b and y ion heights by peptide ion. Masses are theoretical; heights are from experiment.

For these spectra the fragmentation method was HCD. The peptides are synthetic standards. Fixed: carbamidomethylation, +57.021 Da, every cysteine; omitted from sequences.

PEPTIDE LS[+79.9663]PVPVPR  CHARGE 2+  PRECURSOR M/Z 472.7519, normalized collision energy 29
175.1190 | 10 = y1; 234.6501 | 110 = y4^2+; 272.1717 | 40 = y2;
281.0897 | 70 = b2; 332.7107 | 20 = y6^2+; 371.2401 | 20 = y3;
468.2929 | 999 = y4; 567.3613 | 100 = y5; 664.4141 | 230 = y6

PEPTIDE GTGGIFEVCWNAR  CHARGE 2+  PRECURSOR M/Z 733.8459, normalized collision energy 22
159.0764 | 39 = b2; 175.1190 | 59 = y1; 246.1561 | 59 = y2;
273.1194 | 176 = b4; 360.1990 | 157 = y3; 386.2034 | 431 = b5;
533.2719 | 118 = b6; 541.2478 | 98 = y8^2+; 546.2783 | 196 = y4;
597.7899 | 59 = y9^2+; 626.3006 | 39 = y10^2+; 654.8113 | 157 = y11^2+;
662.3144 | 118 = b7; 705.3351 | 20 = y12^2+; 706.3090 | 627 = y5;
761.3828 | 157 = b8; 805.3774 | 470 = y6; 921.4135 | 39 = b9;
934.4200 | 450 = y7; 1081.4884 | 999 = y8; 1107.4928 | 20 = b10;
1194.5724 | 59 = y9; 1308.6154 | 39 = y11

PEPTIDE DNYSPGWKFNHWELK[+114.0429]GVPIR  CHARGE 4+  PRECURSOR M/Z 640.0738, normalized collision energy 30
175.1190 | 120 = y1; 193.1315 | 110 = y3^2+; 230.0771 | 390 = b2;
288.2030 | 30 = y2; 385.2558 | 739 = y3; 392.2454 | 50 = y6^2+;
393.1405 | 90 = b3; 448.7874 | 40 = y7^2+; 480.1725 | 20 = b4;
484.3242 | 50 = y4; 541.3456 | 450 = y5; 592.2706 | 70 = b14^3+;
606.3484 | 40 = y9^2+; 642.0162 | 20 = y14^3+; 661.0234 | 50 = y15^3+;
674.8779 | 50 = y10^2+; 693.3743 | 999 = y16^3+; 722.3849 | 470 = y17^3+;
731.8993 | 30 = y11^2+; 776.7394 | 330 = y18^3+; 783.4835 | 90 = y6;
805.4335 | 110 = y12^2+; 814.7537 | 30 = y19^3+; 869.4810 | 100 = y13^2+;
887.9023 | 70 = b14^2+; 896.5676 | 80 = y7; 962.5207 | 30 = y14^2+;
991.0314 | 90 = y15^2+; 1025.6102 | 90 = y8; 1039.5577 | 100 = y16^2+;
1211.6896 | 30 = y9

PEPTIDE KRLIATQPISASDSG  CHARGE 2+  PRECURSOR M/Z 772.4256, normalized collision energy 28
163.0713 | 130 = y2; 278.0983 | 80 = y3; 285.2033 | 30 = b2;
365.1303 | 110 = y4; 406.2610 | 60 = b7^2+; 436.1674 | 90 = y5;
454.7874 | 140 = b8^2+; 511.3295 | 80 = b9^2+; 511.3715 | 110 = b4;
523.1995 | 200 = y6; 554.8455 | 120 = b10^2+; 582.4086 | 110 = b5;
590.3641 | 170 = b11^2+; 633.8801 | 130 = b12^2+; 683.4563 | 100 = b6;
691.3936 | 559 = b13^2+; 733.3363 | 500 = y8; 734.9095 | 170 = b14^2+;
811.5148 | 999 = b7; 1021.6517 | 579 = b9; 1108.6837 | 130 = b10;
1179.7208 | 130 = b11; 1266.7528 | 30 = b12; 1381.7798 | 30 = b13

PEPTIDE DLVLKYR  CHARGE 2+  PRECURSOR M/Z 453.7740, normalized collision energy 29
175.1190 | 80 = y1; 229.1183 | 589 = b2; 290.1843 | 60 = y4^2+;
328.1867 | 190 = b3; 338.1823 | 140 = y2; 339.7185 | 360 = y5^2+;
396.2605 | 130 = y6^2+; 466.2773 | 400 = y3; 579.3613 | 999 = y4;
678.4297 | 639 = y5

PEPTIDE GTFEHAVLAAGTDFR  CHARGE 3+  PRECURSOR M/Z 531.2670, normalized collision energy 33
159.0764 | 50 = b2; 175.1190 | 100 = y1; 269.6346 | 20 = y4^2+;
322.1874 | 999 = y2; 371.6796 | 20 = b7^2+; 428.2216 | 20 = b8^2+;
437.2143 | 140 = y3; 538.2620 | 120 = y4; 572.2463 | 80 = b5;
579.3067 | 20 = y11^2+; 595.2834 | 819 = y5; 643.2834 | 310 = b6;
666.3206 | 579 = y6; 737.3577 | 390 = y7; 742.3519 | 460 = b7;
850.4418 | 100 = y8; 855.4359 | 240 = b8; 926.4730 | 170 = b9;
949.5101 | 20 = y9; 1020.5472 | 20 = y10

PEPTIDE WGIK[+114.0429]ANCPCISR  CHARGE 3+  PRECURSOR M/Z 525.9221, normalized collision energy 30
175.1190 | 70 = y1; 244.1080 | 90 = b2; 262.1510 | 100 = y2;
316.6629 | 260 = y5^2+; 357.1921 | 40 = b3; 375.2350 | 120 = y3;
392.7086 | 70 = b6^2+; 396.6782 | 80 = y6^2+; 472.7240 | 30 = b7^2+;
535.2657 | 200 = y4; 599.3300 | 40 = b4; 610.2872 | 80 = y9^2+;
632.3185 | 999 = y5; 666.8292 | 40 = y10^2+; 670.3671 | 60 = b5;
695.3399 | 40 = y11^2+; 784.4100 | 60 = b6; 792.3491 | 100 = y6;
906.3920 | 50 = y7; 944.4407 | 40 = b7; 977.4291 | 70 = y8

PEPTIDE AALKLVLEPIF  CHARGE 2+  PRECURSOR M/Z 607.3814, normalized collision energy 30
143.0815 | 30 = b2; 166.0863 | 220 = y1; 256.1656 | 20 = b3;
279.1703 | 80 = y2; 355.2522 | 20 = b7^2+; 376.2231 | 340 = y3;
384.2605 | 30 = b4; 419.7735 | 140 = b8^2+; 468.2999 | 110 = b9^2+;
497.3446 | 70 = b5; 505.2657 | 30 = y4; 596.4130 | 170 = b6;
709.4971 | 170 = b7; 838.5397 | 999 = b8; 935.5924 | 20 = b9;
1048.6765 | 80 = b10

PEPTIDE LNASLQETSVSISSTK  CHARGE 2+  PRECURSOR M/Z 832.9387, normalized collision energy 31
147.1128 | 190 = y1; 228.1343 | 999 = b2; 248.1605 | 160 = y2;
299.1714 | 300 = b3; 335.1925 | 250 = y3; 386.2034 | 230 = b4;
422.2245 | 589 = y4; 535.3086 | 180 = y5; 622.3406 | 529 = y6;
721.4091 | 250 = y7; 808.4411 | 410 = y8; 909.4888 | 759 = y9;
1038.5314 | 919 = y10; 1166.5900 | 609 = y11; 1279.6740 | 270 = y12;
1366.7061 | 190 = y13; 1437.7432 | 170 = y14

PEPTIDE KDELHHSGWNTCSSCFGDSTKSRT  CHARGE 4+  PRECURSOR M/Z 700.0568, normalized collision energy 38
120.0655 | 214 = y1; 187.0895 | 107 = b3^2+; 244.1292 | 107 = b2;
340.1903 | 274 = y6^2+; 363.1987 | 369 = y3; 426.2145 | 190 = y8^2+;
435.8705 | 131 = b11^3+; 486.2558 | 95 = b4; 491.2936 | 440 = y4;
499.7487 | 167 = y9^2+; 579.7640 | 238 = y10^2+; 592.3413 | 262 = y5;
602.7783 | 250 = b10^2+; 623.3148 | 452 = b5; 653.3022 | 190 = b11^2+;
666.7961 | 131 = y12^2+; 679.3734 | 654 = y6; 733.3175 | 131 = b12^2+;
746.8114 | 214 = y13^2+; 760.3737 | 202 = b6; 794.4003 | 333 = y7;
851.4218 | 999 = y8; 998.4902 | 476 = y9; 1158.5208 | 178 = y10

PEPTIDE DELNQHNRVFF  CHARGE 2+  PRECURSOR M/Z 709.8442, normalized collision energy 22
166.0863 | 50 = y1; 245.0768 | 90 = b2; 313.1547 | 100 = y2;
358.1609 | 50 = b3; 472.2038 | 30 = b4; 504.2363 | 160 = b8^2+;
531.2674 | 100 = y8^2+; 553.7705 | 659 = b9^2+; 568.3242 | 70 = y4;
587.8094 | 220 = y9^2+; 600.2624 | 40 = b5; 627.3047 | 999 = b10^2+;
652.3307 | 210 = y10^2+; 682.3671 | 150 = y5; 737.3213 | 80 = b6;
819.4260 | 150 = y6; 851.3642 | 40 = b7; 947.4846 | 60 = y7;
1007.4653 | 30 = b8; 1061.5276 | 50 = y8; 1106.5337 | 70 = b9

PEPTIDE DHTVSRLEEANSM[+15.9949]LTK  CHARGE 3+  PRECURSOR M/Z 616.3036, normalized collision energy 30
147.1128 | 220 = y1; 248.1605 | 190 = y2; 253.0931 | 999 = b2;
348.6748 | 20 = b6^2+; 354.1408 | 110 = b3; 361.2445 | 60 = y3;
453.2092 | 20 = b4; 469.7382 | 30 = b8^2+; 534.2595 | 50 = b9^2+;
569.7780 | 40 = b10^2+; 595.3120 | 430 = y5; 626.7994 | 90 = b11^2+;
670.3155 | 90 = b12^2+; 697.8508 | 120 = y12^2+; 709.3549 | 20 = y6;
743.8332 | 40 = b13^2+; 747.3851 | 250 = y13^2+; 780.3920 | 40 = y7;
797.9089 | 769 = y14^2+; 800.3752 | 30 = b14^2+; 909.4346 | 30 = y8